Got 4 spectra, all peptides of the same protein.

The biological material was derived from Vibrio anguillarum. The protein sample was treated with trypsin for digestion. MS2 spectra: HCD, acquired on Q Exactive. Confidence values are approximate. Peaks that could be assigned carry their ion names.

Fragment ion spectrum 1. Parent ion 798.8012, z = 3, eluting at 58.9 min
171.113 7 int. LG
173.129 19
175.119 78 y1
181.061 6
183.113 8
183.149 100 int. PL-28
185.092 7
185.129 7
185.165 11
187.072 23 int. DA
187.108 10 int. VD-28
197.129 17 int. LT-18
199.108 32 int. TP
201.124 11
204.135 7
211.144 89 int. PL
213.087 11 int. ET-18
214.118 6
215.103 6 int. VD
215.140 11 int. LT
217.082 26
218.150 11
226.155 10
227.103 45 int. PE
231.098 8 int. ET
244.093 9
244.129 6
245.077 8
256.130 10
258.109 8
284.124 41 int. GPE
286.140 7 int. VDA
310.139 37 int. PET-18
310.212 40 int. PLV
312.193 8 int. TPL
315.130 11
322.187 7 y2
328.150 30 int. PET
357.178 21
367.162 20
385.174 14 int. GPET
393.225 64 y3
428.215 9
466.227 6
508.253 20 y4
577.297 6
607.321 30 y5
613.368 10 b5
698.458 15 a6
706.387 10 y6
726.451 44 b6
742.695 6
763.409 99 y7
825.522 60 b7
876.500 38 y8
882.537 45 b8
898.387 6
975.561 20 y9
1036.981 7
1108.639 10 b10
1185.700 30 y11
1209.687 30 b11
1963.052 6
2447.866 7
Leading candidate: RIELTIVGPETPLVLGVVDAFR
P(correct): 99%

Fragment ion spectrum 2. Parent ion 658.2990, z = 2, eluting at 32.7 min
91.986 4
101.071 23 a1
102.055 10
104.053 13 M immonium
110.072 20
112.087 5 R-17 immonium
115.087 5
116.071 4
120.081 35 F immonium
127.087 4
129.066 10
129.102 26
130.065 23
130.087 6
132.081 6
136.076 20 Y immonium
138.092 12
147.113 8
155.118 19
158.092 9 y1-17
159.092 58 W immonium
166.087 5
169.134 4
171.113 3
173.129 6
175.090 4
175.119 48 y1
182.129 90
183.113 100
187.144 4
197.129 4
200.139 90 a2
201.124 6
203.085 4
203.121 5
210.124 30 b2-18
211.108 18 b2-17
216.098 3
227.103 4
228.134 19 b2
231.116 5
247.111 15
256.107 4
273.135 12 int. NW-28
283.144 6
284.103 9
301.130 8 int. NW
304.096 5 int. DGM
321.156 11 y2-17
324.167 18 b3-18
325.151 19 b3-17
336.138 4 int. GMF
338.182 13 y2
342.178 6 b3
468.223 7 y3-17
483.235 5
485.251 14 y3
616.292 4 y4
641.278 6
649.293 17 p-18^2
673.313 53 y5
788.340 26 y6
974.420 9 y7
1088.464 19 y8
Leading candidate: QVNWDGMFYR
P(correct): 99%

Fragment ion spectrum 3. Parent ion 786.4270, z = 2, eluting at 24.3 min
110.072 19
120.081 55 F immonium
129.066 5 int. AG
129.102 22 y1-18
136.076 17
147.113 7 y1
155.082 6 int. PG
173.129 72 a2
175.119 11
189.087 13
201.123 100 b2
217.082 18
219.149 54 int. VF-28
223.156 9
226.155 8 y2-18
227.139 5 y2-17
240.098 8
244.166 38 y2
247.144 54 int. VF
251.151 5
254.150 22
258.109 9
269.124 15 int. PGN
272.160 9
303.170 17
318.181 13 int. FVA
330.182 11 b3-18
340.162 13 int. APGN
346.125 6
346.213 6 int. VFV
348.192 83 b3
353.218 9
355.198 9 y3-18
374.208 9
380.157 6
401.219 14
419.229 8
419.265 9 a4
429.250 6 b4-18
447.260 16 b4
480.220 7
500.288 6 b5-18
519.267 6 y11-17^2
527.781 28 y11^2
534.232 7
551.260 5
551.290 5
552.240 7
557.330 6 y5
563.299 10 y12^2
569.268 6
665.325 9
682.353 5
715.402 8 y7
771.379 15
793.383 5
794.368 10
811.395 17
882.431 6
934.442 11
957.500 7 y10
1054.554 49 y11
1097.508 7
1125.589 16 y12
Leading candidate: TVFVAPGNAGTALEPK
P(correct): 99%

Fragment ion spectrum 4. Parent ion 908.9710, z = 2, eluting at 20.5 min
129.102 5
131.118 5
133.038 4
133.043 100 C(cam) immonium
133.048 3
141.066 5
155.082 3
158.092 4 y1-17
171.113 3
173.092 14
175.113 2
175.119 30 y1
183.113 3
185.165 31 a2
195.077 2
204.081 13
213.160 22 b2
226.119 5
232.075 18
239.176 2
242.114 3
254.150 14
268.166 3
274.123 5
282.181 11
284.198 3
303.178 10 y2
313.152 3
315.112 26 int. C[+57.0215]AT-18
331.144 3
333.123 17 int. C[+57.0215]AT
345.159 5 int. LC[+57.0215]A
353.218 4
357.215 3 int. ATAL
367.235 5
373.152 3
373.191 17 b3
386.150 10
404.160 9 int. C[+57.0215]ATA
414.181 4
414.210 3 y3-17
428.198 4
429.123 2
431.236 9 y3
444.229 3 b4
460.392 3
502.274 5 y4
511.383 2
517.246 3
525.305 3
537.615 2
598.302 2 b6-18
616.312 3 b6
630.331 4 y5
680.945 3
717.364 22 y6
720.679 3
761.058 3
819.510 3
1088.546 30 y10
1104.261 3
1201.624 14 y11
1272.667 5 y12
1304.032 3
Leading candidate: VLC[+57.0215]ATALGNTVSQAQQR
P(correct): 99%

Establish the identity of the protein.
Phosphoribosylamine--glycine ligase (purD, A0ABR9Z9J2).

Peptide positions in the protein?
TVFVAPGNAGTALEPK (27-42), RIELTIVGPETPLVLGVVDAFR (64-85), VLCATALGNTVSQAQQR (383-399), QVNWDGMFYR (406-415).

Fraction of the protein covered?
The peptides include 65 of the 431 residues of the protein (15%).